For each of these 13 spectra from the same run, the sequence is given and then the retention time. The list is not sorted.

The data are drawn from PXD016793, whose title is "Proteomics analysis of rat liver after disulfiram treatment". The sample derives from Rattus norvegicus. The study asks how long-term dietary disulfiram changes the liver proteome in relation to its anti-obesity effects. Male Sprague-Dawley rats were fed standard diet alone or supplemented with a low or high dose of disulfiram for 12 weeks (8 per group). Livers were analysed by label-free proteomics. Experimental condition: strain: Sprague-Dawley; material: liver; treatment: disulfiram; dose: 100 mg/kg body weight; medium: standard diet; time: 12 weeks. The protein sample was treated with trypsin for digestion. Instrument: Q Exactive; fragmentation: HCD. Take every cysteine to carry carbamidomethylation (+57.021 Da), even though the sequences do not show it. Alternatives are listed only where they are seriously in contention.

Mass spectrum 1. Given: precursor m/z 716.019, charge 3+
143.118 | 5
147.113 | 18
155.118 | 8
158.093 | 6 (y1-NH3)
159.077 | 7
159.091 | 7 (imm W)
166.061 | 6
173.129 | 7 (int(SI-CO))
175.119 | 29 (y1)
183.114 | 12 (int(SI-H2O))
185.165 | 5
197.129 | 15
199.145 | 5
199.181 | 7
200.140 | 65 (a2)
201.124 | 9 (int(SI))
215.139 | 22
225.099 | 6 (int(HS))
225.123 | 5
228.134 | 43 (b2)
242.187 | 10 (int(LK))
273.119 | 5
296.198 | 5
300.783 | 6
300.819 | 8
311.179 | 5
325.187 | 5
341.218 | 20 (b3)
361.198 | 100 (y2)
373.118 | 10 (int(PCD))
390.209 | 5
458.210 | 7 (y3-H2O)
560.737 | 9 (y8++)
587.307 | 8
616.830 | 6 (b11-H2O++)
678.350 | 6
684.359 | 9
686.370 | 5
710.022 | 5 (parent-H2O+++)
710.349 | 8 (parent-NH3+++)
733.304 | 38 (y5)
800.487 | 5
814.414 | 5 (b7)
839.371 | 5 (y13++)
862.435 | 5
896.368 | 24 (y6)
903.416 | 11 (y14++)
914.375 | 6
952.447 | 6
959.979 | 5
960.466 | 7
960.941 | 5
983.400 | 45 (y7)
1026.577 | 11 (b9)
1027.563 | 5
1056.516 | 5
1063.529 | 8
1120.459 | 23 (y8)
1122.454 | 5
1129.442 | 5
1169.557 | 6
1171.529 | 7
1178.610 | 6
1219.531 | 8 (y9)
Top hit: NLLKEESIVHSYPCDWR
Probability: 99%
Eluted at 91.4 min

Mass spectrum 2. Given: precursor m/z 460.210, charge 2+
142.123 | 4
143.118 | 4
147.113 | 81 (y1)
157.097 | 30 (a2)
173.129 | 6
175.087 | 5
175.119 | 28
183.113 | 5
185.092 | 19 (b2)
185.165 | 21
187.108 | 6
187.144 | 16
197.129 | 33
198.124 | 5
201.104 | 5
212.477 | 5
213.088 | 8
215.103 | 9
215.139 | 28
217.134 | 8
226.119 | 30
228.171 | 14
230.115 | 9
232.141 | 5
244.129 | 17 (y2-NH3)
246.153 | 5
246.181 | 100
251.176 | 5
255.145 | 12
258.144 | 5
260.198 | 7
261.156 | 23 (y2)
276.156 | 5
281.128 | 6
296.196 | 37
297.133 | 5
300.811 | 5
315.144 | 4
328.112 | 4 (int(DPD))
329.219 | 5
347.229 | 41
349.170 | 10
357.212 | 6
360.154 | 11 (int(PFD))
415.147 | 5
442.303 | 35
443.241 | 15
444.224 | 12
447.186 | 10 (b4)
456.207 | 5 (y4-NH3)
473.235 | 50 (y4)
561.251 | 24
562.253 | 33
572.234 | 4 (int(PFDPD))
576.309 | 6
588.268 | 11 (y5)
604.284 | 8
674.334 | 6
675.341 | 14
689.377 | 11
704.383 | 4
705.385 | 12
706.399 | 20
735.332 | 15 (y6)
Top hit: SPFDPDNK
Probability: 99%
Eluted at 41.4 min

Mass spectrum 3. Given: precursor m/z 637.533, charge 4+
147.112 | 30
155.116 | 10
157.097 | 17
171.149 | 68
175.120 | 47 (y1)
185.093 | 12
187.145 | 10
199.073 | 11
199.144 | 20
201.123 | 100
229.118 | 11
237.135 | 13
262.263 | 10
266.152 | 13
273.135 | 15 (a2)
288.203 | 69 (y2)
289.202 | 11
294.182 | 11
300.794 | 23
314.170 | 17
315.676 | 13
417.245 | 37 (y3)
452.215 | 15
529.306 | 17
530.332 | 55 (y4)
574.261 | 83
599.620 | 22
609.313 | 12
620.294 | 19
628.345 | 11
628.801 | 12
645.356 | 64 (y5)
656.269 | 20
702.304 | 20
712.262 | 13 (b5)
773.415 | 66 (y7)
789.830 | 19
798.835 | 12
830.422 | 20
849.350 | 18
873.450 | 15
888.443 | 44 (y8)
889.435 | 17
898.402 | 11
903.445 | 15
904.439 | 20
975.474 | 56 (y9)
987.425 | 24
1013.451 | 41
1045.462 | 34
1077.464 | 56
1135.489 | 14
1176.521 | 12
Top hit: HYCNHKEDAGVTCSDGADLELR
Probability: 99%
Eluted at 54.5 min

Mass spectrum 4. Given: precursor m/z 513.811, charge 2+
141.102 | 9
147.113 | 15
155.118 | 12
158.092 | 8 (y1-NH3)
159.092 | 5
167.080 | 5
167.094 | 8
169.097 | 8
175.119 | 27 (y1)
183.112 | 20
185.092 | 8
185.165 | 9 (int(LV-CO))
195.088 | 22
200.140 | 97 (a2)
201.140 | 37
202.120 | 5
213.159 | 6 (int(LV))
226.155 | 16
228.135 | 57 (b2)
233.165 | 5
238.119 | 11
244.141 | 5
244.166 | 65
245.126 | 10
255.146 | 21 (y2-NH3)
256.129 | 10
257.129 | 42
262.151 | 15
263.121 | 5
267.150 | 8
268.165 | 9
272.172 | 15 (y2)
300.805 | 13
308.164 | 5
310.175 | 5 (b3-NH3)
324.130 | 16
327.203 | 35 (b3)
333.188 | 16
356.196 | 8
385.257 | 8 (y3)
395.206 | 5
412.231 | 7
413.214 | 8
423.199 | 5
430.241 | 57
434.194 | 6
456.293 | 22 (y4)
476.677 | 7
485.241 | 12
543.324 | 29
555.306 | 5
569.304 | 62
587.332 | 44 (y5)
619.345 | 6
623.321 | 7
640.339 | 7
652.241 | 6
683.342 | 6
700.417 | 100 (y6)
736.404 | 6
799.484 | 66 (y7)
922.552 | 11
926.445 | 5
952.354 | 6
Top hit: NLVLMALPR
Probability: 99%
Another precursor seems to contribute: GHEVTVLKPSAYFFLDPK/4 at m/z 512.78, with 147.113: y1, 195.088: b2, 244.166: y2, 324.130: b3, 423.199: b4, 619.345: y5, 736.404: b7
Eluted at 115.1 min

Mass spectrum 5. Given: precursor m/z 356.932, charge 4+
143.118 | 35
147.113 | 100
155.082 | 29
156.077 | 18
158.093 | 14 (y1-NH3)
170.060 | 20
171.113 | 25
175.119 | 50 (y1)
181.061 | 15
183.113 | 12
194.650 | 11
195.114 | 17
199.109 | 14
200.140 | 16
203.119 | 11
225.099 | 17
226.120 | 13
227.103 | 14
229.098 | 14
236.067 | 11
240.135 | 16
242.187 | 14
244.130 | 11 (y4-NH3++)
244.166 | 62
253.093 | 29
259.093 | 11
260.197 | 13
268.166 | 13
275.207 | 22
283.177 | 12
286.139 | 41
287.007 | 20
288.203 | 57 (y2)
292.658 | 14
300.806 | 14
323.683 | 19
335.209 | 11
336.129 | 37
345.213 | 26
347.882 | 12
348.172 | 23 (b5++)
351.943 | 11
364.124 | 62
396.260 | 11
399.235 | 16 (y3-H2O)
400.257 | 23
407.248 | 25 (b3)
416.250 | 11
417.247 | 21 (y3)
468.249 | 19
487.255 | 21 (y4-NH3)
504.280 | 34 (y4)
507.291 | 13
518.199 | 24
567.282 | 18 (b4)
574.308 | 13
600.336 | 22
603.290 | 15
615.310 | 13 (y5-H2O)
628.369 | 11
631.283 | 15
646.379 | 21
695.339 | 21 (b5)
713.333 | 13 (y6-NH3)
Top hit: RLHCQPESELR
Probability: 99%
Eluted at 31.4 min

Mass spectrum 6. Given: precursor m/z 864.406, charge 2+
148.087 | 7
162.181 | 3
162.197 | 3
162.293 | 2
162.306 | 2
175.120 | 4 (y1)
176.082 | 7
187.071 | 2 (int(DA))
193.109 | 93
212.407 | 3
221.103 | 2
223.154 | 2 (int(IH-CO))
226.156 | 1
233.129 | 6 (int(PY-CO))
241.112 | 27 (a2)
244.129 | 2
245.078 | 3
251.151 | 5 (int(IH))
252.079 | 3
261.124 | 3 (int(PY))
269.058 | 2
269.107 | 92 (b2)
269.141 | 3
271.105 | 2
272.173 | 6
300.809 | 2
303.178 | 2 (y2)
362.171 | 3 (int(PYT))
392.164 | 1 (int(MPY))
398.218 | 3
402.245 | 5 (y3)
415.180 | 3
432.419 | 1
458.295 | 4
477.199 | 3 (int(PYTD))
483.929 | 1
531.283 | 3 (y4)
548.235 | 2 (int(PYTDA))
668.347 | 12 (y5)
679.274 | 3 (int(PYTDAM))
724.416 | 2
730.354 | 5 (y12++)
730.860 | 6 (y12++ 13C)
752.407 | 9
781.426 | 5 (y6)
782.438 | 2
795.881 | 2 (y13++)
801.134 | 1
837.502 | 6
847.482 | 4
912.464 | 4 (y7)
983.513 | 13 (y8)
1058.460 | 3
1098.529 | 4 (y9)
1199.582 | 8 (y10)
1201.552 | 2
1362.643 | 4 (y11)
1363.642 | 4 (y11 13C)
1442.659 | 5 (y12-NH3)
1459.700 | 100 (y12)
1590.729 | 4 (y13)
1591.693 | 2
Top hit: HMPYTDAMIHEVQR
Probability: 99%
Eluted at 74.0 min

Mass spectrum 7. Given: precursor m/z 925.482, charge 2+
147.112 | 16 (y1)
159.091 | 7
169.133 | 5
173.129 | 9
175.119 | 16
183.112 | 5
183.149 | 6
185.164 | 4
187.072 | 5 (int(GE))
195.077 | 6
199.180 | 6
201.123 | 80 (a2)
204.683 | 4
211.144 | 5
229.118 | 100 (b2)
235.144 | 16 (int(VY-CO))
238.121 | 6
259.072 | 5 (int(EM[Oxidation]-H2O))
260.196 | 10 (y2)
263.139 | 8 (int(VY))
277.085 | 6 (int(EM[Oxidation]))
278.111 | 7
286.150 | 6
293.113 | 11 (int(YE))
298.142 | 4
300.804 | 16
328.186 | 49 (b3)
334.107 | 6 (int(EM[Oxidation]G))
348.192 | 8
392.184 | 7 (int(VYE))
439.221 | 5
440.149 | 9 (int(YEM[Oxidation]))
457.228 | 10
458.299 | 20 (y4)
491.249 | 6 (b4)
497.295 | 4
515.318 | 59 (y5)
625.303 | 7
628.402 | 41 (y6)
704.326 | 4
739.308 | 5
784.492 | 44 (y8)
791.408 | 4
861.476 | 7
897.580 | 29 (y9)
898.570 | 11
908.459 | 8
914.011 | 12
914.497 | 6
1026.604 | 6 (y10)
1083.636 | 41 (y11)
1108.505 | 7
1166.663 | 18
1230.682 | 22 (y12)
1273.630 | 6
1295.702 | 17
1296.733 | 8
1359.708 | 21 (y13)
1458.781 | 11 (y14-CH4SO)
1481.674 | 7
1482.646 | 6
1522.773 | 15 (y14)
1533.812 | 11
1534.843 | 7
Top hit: DIVYEM[Oxidation]GELGVLGPTIK
Probability: 99%
Eluted at 124.9 min

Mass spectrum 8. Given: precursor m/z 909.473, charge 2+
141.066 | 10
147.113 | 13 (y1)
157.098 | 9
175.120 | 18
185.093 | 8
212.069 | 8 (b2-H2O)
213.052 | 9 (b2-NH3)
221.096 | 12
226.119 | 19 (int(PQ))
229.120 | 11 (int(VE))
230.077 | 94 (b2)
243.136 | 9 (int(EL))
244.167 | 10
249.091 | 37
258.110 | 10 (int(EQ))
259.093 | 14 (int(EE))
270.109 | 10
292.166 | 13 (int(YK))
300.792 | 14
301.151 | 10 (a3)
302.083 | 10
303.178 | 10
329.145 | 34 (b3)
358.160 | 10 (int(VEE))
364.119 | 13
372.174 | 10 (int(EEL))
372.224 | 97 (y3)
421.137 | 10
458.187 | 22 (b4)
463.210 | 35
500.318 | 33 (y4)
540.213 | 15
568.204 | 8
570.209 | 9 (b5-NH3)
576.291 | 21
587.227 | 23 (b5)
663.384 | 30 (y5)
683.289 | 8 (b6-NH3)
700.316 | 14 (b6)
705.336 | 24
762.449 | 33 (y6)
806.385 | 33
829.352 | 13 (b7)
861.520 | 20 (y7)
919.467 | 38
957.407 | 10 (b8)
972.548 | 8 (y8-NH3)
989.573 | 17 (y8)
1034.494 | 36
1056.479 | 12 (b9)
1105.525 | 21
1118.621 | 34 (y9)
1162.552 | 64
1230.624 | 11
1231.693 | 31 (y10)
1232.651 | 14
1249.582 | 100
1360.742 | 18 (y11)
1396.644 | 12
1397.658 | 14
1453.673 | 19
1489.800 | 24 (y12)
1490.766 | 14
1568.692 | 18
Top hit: DNVEELEQVVYKPQK
Probability: 90%
Eluted at 93.9 min

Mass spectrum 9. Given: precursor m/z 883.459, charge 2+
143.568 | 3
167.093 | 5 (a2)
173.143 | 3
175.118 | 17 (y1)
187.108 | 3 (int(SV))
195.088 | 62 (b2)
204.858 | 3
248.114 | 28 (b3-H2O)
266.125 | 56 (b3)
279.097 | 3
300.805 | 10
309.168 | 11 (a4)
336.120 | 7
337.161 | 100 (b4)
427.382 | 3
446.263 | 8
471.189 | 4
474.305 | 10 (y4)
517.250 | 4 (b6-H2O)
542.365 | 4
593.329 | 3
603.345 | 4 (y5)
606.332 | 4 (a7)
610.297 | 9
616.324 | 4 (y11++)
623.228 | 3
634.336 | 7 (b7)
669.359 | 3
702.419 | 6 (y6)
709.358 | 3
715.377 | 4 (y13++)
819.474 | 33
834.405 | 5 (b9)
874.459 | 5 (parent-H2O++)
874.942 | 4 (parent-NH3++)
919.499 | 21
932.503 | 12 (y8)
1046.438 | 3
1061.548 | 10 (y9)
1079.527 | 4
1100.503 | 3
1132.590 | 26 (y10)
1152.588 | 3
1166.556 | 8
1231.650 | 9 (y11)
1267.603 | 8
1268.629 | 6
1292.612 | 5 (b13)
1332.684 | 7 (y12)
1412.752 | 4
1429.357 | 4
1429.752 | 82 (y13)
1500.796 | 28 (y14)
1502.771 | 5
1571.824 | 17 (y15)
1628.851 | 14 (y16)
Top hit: HGAAPTVAETEVELSVR
Probability: 99%
Eluted at 83.9 min

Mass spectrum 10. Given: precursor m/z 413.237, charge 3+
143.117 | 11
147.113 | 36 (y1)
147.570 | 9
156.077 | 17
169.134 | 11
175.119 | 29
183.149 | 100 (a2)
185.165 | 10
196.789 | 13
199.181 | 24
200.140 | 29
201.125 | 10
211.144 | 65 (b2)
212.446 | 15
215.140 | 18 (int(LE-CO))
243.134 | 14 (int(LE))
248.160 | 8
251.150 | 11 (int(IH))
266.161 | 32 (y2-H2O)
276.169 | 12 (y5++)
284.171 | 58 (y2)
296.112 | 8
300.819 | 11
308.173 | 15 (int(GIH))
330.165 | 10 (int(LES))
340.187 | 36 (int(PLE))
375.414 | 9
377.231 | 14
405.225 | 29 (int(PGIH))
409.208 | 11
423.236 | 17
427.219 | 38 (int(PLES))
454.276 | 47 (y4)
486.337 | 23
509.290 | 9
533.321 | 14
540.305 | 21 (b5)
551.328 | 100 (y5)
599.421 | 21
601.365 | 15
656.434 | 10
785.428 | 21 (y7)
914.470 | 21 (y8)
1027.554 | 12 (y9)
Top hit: LPLESFPGIHK
Probability: 99%
Eluted at 92.7 min

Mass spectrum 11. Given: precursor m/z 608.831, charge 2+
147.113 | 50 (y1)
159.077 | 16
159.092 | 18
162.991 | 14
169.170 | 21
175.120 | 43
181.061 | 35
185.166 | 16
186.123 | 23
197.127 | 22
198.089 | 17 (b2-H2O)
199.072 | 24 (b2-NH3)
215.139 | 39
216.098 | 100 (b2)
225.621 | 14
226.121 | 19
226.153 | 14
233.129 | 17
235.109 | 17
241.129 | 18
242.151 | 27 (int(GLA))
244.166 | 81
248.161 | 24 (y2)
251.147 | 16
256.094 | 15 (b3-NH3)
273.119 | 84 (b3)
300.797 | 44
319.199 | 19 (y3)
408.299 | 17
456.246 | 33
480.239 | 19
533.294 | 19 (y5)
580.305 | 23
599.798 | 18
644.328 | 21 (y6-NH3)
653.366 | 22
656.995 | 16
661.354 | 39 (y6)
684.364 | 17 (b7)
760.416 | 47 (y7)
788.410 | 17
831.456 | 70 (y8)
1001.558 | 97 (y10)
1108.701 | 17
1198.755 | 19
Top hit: SQGLAVQDVATK
Probability: 99%
Eluted at 61.1 min

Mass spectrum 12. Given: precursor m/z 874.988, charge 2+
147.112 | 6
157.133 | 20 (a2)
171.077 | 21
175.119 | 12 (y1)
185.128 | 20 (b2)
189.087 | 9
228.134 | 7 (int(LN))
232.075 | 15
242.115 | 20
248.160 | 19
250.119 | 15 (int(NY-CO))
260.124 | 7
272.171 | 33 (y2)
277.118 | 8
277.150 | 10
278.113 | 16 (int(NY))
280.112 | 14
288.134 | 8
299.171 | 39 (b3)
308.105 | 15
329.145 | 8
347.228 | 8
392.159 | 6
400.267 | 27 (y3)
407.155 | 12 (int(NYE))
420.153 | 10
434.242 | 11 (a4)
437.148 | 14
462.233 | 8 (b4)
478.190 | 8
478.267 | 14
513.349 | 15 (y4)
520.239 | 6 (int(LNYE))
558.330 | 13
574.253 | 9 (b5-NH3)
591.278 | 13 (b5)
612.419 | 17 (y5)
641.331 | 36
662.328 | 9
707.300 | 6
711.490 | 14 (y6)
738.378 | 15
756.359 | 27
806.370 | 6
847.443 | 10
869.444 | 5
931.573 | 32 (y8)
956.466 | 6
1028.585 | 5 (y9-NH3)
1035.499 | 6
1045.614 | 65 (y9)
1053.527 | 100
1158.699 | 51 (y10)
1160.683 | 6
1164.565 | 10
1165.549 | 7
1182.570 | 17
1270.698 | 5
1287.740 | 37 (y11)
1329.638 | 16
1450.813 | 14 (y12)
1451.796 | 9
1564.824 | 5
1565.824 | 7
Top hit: ALNYEINGYVVIKPR
Probability: 99%
Eluted at 101.1 min

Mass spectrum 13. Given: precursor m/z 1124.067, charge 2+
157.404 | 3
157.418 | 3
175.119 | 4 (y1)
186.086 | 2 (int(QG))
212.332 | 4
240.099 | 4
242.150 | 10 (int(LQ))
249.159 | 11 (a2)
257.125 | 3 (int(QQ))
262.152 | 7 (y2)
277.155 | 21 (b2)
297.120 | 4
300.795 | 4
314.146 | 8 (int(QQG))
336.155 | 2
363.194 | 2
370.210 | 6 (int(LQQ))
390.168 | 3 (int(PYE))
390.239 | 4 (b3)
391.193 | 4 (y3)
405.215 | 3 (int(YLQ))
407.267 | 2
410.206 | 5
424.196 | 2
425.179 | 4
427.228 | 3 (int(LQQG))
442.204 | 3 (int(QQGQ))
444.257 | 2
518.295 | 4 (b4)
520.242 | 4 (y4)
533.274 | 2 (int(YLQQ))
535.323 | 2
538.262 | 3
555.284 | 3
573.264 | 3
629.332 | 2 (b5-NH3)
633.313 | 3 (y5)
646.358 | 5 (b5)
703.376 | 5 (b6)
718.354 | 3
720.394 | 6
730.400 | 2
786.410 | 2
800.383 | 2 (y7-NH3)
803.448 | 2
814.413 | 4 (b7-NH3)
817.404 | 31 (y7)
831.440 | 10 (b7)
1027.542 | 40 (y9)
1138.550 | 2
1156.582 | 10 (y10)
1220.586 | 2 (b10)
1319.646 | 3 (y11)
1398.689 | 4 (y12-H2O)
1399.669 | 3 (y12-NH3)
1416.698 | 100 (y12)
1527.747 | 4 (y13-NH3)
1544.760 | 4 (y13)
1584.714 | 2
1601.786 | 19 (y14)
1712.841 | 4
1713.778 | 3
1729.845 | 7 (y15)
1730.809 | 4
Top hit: LYLQQGQPYEPLPSLEESR
Probability: 99%
Eluted at 114.6 min